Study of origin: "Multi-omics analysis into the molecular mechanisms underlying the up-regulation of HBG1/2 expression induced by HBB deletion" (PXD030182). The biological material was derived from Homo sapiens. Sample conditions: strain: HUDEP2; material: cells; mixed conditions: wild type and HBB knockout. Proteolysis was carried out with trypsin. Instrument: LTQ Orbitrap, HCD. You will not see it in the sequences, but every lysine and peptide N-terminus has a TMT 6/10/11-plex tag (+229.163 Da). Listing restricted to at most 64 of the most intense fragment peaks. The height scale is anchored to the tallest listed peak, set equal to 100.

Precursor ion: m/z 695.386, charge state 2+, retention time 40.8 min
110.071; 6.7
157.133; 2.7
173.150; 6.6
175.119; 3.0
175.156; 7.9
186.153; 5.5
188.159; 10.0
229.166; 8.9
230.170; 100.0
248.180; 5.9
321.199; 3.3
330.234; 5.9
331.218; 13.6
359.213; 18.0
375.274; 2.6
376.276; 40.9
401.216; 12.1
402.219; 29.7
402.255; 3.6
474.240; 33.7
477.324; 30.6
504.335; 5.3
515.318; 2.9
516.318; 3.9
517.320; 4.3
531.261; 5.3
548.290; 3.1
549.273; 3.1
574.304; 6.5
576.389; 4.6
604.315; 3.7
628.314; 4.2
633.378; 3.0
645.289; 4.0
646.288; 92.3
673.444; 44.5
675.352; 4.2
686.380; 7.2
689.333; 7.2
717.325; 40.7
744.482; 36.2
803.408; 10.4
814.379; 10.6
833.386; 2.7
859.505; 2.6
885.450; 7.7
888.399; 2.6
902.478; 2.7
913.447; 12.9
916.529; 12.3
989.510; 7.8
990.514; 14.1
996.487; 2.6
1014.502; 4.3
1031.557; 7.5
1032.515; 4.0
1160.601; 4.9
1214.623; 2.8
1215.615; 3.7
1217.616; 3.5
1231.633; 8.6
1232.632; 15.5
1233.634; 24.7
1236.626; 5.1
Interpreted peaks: intact tag 230.170; b4+ 646.288; y4+ 673.444; y1+ 376.276; b5+ 717.325; y5+ 744.482; b2+ 474.240; y2+ 477.324; b1+ 359.213; a1+ 331.218; b7+ 913.447; y7+ 916.529; b6+ 814.379; a7+ 885.450; y8+ 1031.557; a5+ 689.333; parent-H2O++ 686.380; b3+ 531.261; y3+ 576.389; b8+ 1014.502; b8-H2O+ 996.487; y6+ 859.505
Proposed peptides:
#1 EDGDAPVTK (99%)
PTMs: only the fixed ones | Explained intensity: 66% | From protein: DIS3-like exonuclease 2 (DIS3L2, Q8IYB7) | Position in protein: 203-211 | Species: Homo sapiens | Neutral mass: 1388.757 Da | Order not shown by the fragments: none
Probable co-eluting peptide: GDPEMEQK [z=2] - b2+ 402.219; y2+ 504.335; b4+ 628.314; y3+ 633.378; b6+ 888.399; y6+ 990.514